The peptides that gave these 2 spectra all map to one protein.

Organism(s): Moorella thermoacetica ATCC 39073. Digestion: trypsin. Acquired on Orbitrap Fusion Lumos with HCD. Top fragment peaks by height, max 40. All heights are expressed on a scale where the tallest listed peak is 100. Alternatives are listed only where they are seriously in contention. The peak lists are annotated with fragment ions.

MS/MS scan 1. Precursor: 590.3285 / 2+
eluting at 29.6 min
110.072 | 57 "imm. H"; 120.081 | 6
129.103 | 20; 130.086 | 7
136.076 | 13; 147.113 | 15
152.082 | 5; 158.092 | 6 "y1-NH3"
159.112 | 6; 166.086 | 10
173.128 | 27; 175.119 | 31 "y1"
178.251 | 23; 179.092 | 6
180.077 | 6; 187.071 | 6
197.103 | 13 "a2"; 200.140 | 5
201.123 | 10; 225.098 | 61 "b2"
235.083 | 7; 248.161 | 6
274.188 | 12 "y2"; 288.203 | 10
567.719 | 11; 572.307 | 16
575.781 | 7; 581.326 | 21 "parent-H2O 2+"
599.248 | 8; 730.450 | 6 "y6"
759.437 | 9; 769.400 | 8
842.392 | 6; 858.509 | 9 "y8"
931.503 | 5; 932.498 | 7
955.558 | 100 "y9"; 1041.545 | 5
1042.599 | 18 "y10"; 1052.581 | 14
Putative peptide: HSPGAITLEVR
Probability correct: 99%

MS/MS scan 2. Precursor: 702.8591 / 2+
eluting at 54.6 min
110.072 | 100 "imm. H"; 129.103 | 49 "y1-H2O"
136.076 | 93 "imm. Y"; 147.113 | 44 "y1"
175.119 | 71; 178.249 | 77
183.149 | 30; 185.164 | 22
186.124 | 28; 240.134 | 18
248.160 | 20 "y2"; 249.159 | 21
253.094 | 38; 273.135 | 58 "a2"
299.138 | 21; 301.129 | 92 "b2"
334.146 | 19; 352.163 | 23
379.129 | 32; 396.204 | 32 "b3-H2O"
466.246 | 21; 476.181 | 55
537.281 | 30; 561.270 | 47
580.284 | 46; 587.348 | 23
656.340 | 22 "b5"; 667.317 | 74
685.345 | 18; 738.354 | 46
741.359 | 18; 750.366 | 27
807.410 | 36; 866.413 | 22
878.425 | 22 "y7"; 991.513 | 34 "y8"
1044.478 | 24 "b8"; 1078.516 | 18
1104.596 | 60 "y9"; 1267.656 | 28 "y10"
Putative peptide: HYILEMQEITK
Probability correct: 90%

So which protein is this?
Xylose import ATP-binding protein XylG (xylG, Q2RGX2).

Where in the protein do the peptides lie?
HYILEMQEITK (3-13), HSPGAITLEVR (253-263).

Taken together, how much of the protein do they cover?
A total of 22 of 504 residues (4%).